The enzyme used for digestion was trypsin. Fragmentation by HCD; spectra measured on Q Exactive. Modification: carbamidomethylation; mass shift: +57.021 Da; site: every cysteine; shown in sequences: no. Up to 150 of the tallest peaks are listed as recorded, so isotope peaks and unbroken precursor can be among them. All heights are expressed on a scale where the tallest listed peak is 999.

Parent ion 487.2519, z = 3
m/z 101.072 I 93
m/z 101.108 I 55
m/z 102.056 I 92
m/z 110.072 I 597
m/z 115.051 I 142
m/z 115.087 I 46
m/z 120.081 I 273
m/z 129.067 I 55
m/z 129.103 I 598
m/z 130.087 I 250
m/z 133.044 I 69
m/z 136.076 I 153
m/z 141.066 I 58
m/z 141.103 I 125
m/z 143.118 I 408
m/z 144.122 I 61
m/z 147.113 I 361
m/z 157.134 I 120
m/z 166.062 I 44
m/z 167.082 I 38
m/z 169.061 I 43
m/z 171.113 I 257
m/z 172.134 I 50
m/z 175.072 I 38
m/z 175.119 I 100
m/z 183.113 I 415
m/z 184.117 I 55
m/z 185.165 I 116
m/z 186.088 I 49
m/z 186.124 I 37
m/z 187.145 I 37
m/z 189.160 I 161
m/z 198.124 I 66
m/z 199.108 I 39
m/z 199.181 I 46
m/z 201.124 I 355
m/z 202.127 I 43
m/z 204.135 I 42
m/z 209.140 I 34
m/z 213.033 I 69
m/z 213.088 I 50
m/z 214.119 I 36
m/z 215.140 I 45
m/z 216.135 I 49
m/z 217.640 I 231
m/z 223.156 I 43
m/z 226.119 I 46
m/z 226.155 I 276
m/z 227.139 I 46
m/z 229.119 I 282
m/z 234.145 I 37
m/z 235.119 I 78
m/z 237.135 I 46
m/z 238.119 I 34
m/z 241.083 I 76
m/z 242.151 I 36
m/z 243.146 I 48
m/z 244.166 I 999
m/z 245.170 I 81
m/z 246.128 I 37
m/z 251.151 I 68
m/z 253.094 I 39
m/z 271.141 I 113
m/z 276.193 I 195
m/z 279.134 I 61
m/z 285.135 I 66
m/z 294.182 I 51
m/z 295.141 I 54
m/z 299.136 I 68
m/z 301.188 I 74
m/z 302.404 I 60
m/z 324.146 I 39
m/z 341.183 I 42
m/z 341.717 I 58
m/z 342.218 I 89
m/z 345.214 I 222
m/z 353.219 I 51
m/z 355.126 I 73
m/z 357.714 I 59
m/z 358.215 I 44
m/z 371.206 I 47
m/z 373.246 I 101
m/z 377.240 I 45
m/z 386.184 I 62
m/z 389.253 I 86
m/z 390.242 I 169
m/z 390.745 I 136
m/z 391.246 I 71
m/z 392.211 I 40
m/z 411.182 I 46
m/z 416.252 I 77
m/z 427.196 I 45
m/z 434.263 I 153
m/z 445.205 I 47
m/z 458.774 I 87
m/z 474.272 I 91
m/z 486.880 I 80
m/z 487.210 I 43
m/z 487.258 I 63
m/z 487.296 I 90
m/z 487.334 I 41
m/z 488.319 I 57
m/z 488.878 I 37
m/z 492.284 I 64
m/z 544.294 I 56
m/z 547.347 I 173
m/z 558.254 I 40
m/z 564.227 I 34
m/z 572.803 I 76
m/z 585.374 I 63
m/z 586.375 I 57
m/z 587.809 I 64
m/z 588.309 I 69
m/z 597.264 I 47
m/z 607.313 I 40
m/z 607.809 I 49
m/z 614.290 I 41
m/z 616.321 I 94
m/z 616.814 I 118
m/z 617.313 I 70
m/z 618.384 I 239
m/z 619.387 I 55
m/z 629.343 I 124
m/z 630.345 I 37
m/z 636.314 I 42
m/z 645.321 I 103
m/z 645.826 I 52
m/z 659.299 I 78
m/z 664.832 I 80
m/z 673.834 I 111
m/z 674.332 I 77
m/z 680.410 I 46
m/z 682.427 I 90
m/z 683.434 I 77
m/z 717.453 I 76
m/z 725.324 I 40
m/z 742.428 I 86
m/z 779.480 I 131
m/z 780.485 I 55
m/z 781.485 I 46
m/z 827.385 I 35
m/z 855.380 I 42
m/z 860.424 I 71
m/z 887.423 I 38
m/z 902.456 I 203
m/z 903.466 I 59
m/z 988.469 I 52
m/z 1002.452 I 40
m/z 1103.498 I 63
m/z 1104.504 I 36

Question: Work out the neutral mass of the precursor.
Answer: Using (m/z − 1.00728) × 3, the mass is 1458.734 Da.

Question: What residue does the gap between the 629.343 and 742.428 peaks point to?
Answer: Gap of 113.085 observed, consistent with residue mass 113.084 for leucine or isoleucine (L/I).

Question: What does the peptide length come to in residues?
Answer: It contains 11 residues.

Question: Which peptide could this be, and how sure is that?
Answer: IDSK[GG]CLHFTPK - 0.99

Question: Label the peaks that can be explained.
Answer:
  244.166 y2
  129.103 y1-18
  110.072 imm(H)
  147.113 y1
  201.124 a2
  229.119 b2
  226.155 y2-18
  120.081 imm(F)
  130.087 y1-17
  345.214 y3
  902.456 y7
  629.343 y5
  673.834 y10^2
  616.321 y9^2
  474.272 y4-18
  742.428 y6
  245.170 y2 M+1
  664.832 y10-18^2
  674.332 y10^2 M+1
  572.803 y8^2
  133.044 imm(C(cam))
  492.284 y4
  386.184 int(HFT)
  903.466 y7 M+1
  101.108 imm(K)
  607.809 y9-17^2
  445.205 int(DSK[GG])
  411.182 int(CLH)
  227.139 y2-17
  427.196 int(DSK[GG]-18)
  202.127 a2 M+1
  558.254 int(CLHF)
  607.313 y9-18^2
  630.345 y5 M+1

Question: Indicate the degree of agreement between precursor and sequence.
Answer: The calculated m/z is 487.2503, so the error is +3.4 ppm.